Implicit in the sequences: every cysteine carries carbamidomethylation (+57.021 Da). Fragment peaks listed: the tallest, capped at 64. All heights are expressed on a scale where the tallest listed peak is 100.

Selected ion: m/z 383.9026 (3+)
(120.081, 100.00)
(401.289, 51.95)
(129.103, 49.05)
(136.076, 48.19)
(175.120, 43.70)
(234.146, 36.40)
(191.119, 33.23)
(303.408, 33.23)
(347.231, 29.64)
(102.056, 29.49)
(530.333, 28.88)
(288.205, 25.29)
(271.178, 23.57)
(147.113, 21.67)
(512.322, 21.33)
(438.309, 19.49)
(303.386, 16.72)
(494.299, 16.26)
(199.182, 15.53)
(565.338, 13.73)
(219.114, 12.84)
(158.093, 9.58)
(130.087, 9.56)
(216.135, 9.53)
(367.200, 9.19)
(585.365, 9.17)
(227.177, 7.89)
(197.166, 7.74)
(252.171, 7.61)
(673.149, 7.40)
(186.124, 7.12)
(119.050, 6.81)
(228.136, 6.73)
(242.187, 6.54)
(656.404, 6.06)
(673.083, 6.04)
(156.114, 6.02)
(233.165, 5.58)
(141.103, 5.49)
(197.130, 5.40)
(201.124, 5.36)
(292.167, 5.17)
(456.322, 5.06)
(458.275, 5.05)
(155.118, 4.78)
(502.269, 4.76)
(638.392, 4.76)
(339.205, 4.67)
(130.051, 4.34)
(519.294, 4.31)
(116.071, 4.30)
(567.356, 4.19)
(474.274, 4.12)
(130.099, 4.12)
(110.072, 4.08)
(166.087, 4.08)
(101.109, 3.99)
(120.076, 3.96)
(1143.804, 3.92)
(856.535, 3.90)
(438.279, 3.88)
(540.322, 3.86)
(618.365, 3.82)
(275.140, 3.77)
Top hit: KLLTEAFLSK, probability 99%
Modified residues: none
Formula: C54H92N12O15
Theoretical neutral mass: 1148.6805 Da
Cleavages seen: 7 of 9
Neutral mass: 1148.686 Da
Residues whose order the peaks leave open: K1-L2, L3-T4
Marked peaks: 101.109 a1, 102.056 imm. E, 120.081 imm. F, 129.103 y1-H2O, 130.087 y1-NH3, 147.113 y1, 216.135 y2-H2O, 234.146 y2, 242.187 b2, 347.231 y3, 438.309 b4-H2O, 456.322 b4, 494.299 y4, 565.338 y5, 567.356 b5-H2O, 585.365 b5, 638.392 b6-H2O, 656.404 b6

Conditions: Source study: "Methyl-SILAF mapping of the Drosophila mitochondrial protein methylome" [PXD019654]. Species: Drosophila melanogaster. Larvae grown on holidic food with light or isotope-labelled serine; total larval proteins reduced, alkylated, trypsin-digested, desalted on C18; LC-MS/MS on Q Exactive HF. Enzyme: trypsin. The experiment used HCD for fragmentation.